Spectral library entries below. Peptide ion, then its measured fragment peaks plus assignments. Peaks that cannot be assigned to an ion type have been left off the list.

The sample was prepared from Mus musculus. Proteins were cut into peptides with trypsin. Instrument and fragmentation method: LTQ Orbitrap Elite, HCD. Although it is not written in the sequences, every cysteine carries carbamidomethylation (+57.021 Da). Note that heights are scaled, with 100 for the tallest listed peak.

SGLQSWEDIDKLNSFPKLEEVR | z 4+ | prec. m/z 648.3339
120.081 31 immonium F
145.060 11 b2+
159.091 29 immonium W
175.119 22 y1+
258.145 33 b3+
274.187 31 y2+
435.757 18 y7++
532.269 10 y4+
563.309 8 y14+++
601.659 15 y15+++
609.826 13 y10++
643.836 13 precursor-H2O++++
644.079 13 precursor-NH3++++
645.352 25 y5+
706.701 30 y17+++
730.026 8 b19+++
730.406 22 y12++
735.711 100 y18+++
778.399 32 y19+++
787.930 27 y13++
844.460 14 y14++
870.500 41 y7+
901.978 23 y15++
902.487 30 y15++ isotope
957.995 10 y16-NH3++
966.500 47 y16++
1059.538 11 y17++
1103.059 9 y18++
Match confidence: 0.99

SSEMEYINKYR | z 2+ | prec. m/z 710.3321
136.075 19 immonium Y
147.076 22 a2+
157.061 30 b2-H2O+
175.071 27 b2+
175.119 41 y1+
199.071 18 int SE-H2O
217.082 17 int SE
228.135 6 int IN
233.096 14 int EM-CO
243.079 7 int EM-H2O
243.145 6 int NK
261.090 23 int EM
286.103 80 b3-H2O+
293.113 6 int EY
304.114 52 b3+
321.152 5 y2-NH3+
338.182 23 y2+
348.121 6 int SEM
428.742 8 y6++
435.153 9 b4+
466.277 19 y3+
546.183 6 b5-H2O+
558.780 29 y8++
563.294 10 y4-NH3+
564.196 8 b5+
580.320 63 y4+
614.292 13 y9-H2O++
623.300 14 y9++
676.372 9 y5-NH3+
693.401 59 y5+
839.438 6 y6-NH3+
856.466 100 y6+
967.502 8 y7-H2O+
968.500 9 y7-H2O+ isotope
985.507 91 y7+
1116.546 54 y8+
1245.593 19 y9+
Match confidence: 0.99

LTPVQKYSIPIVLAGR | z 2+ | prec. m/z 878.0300
175.119 8 y1+
183.149 3 int IP-CO
187.144 9 a2+
197.129 20 b2-H2O+
211.144 2 int IP
215.139 6 b2+
228.134 5 int VQ
232.141 4 y2+
257.161 14 int QK
294.181 8 b3-H2O+
298.178 3 int TPV
303.177 5 y3+
310.214 3 int PIV
325.188 48 int PVQ
383.265 2 a4+
411.258 3 b4+
416.263 8 y4+
420.223 4 int QKY
426.238 4 int TPVQ
453.283 22 int PVQK
494.337 3 int PIVLA
521.305 5 b5-H2O+
539.312 3 b5+
608.879 5 y11++
616.345 8 int PVQKY
663.900 11 y12-H2O++
664.394 11 y12-NH3++
672.904 10 y12++
703.380 5 int PVQKYS
708.448 2 y7-NH3+
722.440 4 y13++
725.467 85 y7+
762.452 7 b14++
770.965 86 y14++
812.464 6 b7-H2O+
821.491 9 y15++
821.989 10 y15++ isotope
830.476 6 b7+
838.551 16 y8+
869.023 14 precursor-H2O++
917.504 3 b8+
925.583 62 y9+
1012.586 4 b9-H2O+
1088.644 100 y10+
1216.737 52 y11+
1326.767 3 y12-H2O+
1327.775 4 y12-NH3+
1344.795 24 y12+
1443.857 6 y13+
1540.917 10 y14+
Match confidence: 0.99

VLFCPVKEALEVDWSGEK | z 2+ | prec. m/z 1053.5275
120.081 48 immonium F
129.102 100 y1-H2O+
130.087 17 y1-NH3+
133.043 15 immonium C(cam)
147.113 29 y1+
159.092 30 immonium W
185.165 24 a2+
213.160 43 b2+
333.177 30 y3+
360.229 26 b3+
420.207 33 y4+
520.257 40 b4+
606.292 45 y5+
721.311 20 y6+
971.488 20 b17-H2O++
1133.553 30 y10+
1262.585 28 y11+
1569.803 39 y14-NH3+
1586.817 34 y14+
Match confidence: 0.99